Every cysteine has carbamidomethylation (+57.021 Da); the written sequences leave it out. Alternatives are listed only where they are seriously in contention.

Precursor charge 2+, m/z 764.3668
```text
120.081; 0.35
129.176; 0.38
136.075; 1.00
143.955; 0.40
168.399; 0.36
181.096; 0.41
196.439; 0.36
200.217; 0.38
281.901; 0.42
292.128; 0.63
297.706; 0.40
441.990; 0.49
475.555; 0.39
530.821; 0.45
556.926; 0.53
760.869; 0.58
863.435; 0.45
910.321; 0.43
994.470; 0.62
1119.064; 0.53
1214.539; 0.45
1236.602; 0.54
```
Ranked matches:
#1 YQEIMNNLEFAR - 0.90
Mods: none | Precursor mass error: +0.2 ppm | Matched intensity: 34% | Cleavages seen: 3 of 11 | Source protein: Cell cycle associated protein 1b (CAPRIN1, A0A671X9Y5) | Species: Sparus aurata | Measured neutral mass: 1526.719 Da | Order not fixed by the main ion series: Y1-Q2, E3-I4, N6-R12
Labelled peaks:
m/z 136.075: immonium Y
m/z 292.128: b2
m/z 994.470: y8
m/z 1236.602: y10
m/z 863.435: y7
m/z 120.081: immonium F

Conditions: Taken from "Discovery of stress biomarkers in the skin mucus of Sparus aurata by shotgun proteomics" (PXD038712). Sample species: Sparus aurata. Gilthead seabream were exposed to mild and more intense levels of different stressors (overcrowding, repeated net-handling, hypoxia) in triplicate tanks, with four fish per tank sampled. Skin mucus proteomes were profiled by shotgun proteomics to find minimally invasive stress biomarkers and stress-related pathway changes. Recorded for this sample: material: skin mucus; treatment: hypoxia. The proteins underwent trypsin digestion. Data were collected on Q Exactive.